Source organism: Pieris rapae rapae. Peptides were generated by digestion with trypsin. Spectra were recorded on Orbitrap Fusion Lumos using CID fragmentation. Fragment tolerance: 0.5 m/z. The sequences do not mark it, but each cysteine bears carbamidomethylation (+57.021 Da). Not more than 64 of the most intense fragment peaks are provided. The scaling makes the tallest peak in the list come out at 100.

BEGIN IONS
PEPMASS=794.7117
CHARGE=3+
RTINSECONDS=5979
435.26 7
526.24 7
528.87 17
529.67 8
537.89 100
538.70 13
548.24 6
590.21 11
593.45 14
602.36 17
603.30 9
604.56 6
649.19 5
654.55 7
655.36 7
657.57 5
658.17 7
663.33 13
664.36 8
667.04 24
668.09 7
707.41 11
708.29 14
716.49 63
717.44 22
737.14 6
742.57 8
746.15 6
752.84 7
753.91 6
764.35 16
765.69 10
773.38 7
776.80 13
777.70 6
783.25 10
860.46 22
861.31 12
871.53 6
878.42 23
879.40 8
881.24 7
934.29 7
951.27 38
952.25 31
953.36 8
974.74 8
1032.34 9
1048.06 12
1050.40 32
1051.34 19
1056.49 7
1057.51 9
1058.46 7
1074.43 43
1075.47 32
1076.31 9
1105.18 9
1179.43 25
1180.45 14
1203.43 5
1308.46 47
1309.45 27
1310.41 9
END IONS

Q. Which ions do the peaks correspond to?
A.
- y3, 435.26
- y4, 548.24
- y5, 663.33
- y6, 764.35
- y7, 878.42
- y9, 1074.43
- y9(2+), 537.89
- y10, 1203.43
- y10(2+), 602.36
- y11(2+), 667.04
- y12(2+), 716.49
- b6, 737.14
- b8, 951.27
- b9, 1050.40
- b10, 1179.43
- b10(2+), 590.21
- b11, 1308.46
- b13(2+), 752.84
- b17(2+), 974.74
- b18(2+), 1048.06
- y9-18, 1056.49
- y9-17, 1057.51
- y10-18(2+), 593.45
- y12-18(2+), 707.41
- y15-18(2+), 871.53
- b8-17, 934.29
- b9-18, 1032.34
- b15(2+) or y7-18, 860.46
- y7 isotope, 879.40
- b9 isotope, 1051.34
- y9-17 isotope, 1058.46
- y9 isotope, 1075.47
- b10 isotope, 1180.45
- b11 isotope, 1309.45

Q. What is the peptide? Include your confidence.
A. TGDYWNDVVEEPVNTDLFLR (very strong)

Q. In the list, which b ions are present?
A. b6, b8, b9, b10, b11, b13, b17 and b18.

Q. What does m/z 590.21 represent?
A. Assignment for m/z 590.21: b10(2+), i.e. the first 10 residues (TGDYWNDVVE), charge 2+.